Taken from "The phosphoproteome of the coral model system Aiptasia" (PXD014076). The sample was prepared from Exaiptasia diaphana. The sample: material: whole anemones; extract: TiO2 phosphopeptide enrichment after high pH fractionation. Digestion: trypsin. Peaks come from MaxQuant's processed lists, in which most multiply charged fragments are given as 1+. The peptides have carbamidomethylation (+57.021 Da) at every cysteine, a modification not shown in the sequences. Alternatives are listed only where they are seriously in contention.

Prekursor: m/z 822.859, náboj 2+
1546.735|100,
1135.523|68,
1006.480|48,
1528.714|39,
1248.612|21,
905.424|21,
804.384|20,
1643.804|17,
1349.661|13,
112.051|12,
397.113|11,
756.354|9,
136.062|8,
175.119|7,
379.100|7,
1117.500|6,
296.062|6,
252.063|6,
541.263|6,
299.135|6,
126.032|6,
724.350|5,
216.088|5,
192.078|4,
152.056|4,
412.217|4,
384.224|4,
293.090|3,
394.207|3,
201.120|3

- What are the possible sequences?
  S[Phospho]QTLETTGNETLDR
Estimated probability: 99%

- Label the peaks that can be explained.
  y1 175.119 | y7 804.384 | y8 905.424 | y9 1006.480 | y10 1135.523 | y11 1248.612 | y12 1349.661 | b2 296.062 | b3 397.113 | y10-H2O 1117.500 | b3-H3PO4 299.135 | b3-H2O 379.100 | b4-H3PO4 412.217 | b5-H3PO4 541.263

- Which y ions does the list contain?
  y1, y7, y8, y9, y10, y11 and y12.

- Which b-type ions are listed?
  b2 and b3.